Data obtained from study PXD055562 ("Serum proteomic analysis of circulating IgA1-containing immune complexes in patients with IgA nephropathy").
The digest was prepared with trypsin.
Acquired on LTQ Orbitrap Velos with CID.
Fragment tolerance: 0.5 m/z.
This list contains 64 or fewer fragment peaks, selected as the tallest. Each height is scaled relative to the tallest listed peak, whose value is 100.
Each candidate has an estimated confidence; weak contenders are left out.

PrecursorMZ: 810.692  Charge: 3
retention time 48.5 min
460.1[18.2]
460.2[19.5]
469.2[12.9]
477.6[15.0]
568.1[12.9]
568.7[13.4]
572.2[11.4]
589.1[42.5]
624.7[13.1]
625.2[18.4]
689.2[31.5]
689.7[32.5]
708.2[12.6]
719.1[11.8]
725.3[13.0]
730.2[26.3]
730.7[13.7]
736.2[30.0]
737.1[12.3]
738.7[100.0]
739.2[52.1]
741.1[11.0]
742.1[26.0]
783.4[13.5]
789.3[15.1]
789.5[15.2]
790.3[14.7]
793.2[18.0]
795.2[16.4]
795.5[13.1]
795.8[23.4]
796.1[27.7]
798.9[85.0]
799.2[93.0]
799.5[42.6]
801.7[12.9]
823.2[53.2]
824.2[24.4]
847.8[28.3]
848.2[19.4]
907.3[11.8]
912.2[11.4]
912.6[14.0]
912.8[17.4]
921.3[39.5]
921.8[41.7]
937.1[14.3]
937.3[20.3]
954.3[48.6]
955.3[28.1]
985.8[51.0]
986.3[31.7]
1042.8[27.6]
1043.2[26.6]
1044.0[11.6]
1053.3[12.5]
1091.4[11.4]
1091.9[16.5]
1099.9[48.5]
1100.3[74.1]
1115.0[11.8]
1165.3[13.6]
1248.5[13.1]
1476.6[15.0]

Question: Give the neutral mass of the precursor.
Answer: 2429.054 Da, obtained as 3 × (m/z − 1.00728).

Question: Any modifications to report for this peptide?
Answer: Yes, the peptide bears oxidation on M16.

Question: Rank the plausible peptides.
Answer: GFGHNVDFNFLEVMSM(+15.99)ENNGR
Reliability: 0.98

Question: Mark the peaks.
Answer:
m/z 460.2: y(4)
m/z 477.6: y(8)++
m/z 568.7: b(10)++
m/z 572.2: y(5)-NH3
m/z 589.1: y(5)
m/z 625.2: b(11)++
m/z 689.7: b(12)++
m/z 719.1: y(6)-NH3
m/z 736.2: y(6)
m/z 737.1: y(6) iso1
m/z 738.7: b(13)++
m/z 795.2: b(14)-H2O++
m/z 823.2: y(7)
m/z 824.2: y(7) iso1
m/z 847.8: b(15)++
m/z 921.8: b(16)++
m/z 937.3: y(8)-NH3
m/z 954.3: y(8)
m/z 955.3: y(8) iso1
m/z 985.8: b(17)++
m/z 1042.8: b(18)++
m/z 1053.3: y(9)
m/z 1100.3: b(19)++
m/z 1248.5: b(11)
m/z 1476.6: b(13)

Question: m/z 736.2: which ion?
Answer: The peak at m/z 736.2 belongs to y(6), i.e. the last 6 residues (MENNGR), charge 1+.

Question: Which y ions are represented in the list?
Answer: y4, y5, y6, y7, y8 and y9.